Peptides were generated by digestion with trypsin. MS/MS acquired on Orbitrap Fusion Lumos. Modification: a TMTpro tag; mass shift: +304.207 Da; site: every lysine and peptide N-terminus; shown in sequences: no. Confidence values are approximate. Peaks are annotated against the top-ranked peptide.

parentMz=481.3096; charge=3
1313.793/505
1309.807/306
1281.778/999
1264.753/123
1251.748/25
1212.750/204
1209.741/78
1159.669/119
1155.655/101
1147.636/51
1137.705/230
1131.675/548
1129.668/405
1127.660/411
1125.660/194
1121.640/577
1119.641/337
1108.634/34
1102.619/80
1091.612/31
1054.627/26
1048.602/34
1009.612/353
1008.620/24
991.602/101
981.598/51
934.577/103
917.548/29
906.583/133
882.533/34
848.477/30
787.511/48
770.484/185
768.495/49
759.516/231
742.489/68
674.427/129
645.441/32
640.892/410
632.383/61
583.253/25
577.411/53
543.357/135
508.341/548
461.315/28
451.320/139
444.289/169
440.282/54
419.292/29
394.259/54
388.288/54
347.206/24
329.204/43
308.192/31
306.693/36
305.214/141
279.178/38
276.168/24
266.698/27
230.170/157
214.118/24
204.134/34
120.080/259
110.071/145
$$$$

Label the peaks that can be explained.
y1+ +K: 451.32
y2+ +G: 508.34
y4+ +LF: 768.50
y5+ +N: 882.53
y6+ +V: 981.60
b1+ +R: 461.32
b3+ +VN: 674.43
b4+ +L: 787.51
b4++: 394.26
b5+ +F: 934.58
b6+ +G: 991.60
b2-NH3+: 543.36
b3-NH3++: 329.20
b4-NH3+: 770.48
b5-NH3+: 917.55
a4+: 759.52
a5+: 906.58
F immonium: 120.08
intact tag: 305.21

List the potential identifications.
RVNLFGK (99%)

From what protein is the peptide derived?
Dimethylaniline monooxygenase [N-oxide-forming] 2 (Fmo2, Q8K2I3), residues 416 to 422.

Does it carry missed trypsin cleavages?
Total missed: 1 (after R1).

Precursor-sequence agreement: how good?
With a calculated m/z of 481.3093, the error comes to +0.5 ppm.

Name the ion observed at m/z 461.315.
m/z 461.315 is b1+: the first residue (R), charge 1+.